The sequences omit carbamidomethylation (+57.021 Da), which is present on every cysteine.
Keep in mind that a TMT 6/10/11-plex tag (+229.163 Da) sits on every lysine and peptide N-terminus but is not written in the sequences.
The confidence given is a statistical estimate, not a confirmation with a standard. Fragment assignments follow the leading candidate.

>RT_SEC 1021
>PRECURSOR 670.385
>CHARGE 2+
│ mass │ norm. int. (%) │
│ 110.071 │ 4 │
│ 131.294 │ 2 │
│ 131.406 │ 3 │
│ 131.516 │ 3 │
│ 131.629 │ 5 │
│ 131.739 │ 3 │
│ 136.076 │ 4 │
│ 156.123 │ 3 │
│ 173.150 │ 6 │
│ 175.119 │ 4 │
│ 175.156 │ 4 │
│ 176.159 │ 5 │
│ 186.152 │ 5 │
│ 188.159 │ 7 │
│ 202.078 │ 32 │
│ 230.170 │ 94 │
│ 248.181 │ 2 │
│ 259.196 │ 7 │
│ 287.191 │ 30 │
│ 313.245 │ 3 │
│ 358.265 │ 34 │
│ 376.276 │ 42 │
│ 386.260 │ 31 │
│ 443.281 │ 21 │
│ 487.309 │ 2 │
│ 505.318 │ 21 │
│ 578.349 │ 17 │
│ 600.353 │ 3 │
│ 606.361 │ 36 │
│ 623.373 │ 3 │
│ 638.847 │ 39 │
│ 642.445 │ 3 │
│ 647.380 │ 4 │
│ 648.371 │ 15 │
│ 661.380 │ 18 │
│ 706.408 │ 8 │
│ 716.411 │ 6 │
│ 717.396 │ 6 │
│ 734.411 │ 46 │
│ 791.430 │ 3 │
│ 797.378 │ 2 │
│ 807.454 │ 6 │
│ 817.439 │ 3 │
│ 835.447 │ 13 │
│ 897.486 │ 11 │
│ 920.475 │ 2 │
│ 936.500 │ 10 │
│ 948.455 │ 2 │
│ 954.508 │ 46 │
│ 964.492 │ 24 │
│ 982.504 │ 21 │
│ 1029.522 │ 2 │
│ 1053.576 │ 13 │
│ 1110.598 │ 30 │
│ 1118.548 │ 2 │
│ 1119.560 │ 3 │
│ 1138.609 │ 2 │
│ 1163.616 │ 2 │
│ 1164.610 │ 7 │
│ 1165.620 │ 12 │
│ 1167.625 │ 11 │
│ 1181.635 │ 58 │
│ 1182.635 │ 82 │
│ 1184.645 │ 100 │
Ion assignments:
- y1, 376.276
- y2, 505.318
- y3, 606.361
- y5, 897.486
- y6, 954.508
- y7, 1053.576
- b1, 287.191
- b2, 386.260
- b3, 443.281
- b6, 835.447
- b7, 964.492
- y2-H2O, 487.309
- y4-H2O, 716.411
- y4-NH3, 717.396
- y6-H2O, 936.500
- b6-H2O, 817.439
- a1, 259.196
- a2, 358.265
- a6, 807.454
- precursor-H2O^2, 661.380
- imm(Y), 136.076
- whole tag, 230.170
Best match: GVGYQTEK, very strong
Mods: only the fixed ones | Monoisotopic mass: 1338.7549 Da | Matched intensity: 45% | Bond coverage: 6 of 7 | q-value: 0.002 | Protein match: Porin family protein (EU348_02495, A0A411DI92) | Order not shown by the fragments: Y4-Q5

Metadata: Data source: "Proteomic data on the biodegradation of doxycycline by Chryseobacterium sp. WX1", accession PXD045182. Sample source (organism): Chryseobacterium sp. P567. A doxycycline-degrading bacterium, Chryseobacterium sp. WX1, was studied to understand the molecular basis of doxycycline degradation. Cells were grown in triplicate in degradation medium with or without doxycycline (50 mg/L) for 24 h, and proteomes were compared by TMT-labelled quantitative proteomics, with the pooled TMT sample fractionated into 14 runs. The sample: strain: WX1; material: cells; time: 24 h; medium: doxycycline degradation medium. Proteins were subjected to digestion with trypsin. Fragment spectra were generated by HCD and measured on Orbitrap Exploris 480.